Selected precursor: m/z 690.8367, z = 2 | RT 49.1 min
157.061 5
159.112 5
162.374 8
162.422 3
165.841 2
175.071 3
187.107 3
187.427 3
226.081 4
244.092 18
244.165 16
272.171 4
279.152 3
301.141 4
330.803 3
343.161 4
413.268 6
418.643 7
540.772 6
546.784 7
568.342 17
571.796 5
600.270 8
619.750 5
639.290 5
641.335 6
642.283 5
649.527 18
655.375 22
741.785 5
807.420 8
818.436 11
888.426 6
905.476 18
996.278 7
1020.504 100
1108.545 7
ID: SSSVDSYSPNLPK (0.99)
Molecular formula: C59H93N15O23 | Share of listed intensity explained: 60% | Bonds covered: 7 of 12 | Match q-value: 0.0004 | Neutral mass: 1379.659 Da | Order not shown by the fragments: S3-V4, P9-L11, P12-K13
Marked peaks: y9+ (1020.50) | y6+ (655.38) | y8+ (905.48) | b3-H2O+ (244.09) | y5+ (568.34) | y2+ (244.17) | y7+ (818.44) | b2-H2O+ (157.06) | int. SV-CO (159.11) | b4-H2O+ (343.16) | int. SV (187.11) | b2+ (175.07)

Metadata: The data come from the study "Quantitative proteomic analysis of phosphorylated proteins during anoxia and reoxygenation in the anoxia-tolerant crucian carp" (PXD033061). organism=Carassius carassius. Experimental condition: material: brain; extract: phosphopeptides (TiO2 enrichment). Peptides were produced with trypsin as the protease. Data were collected on Q Exactive.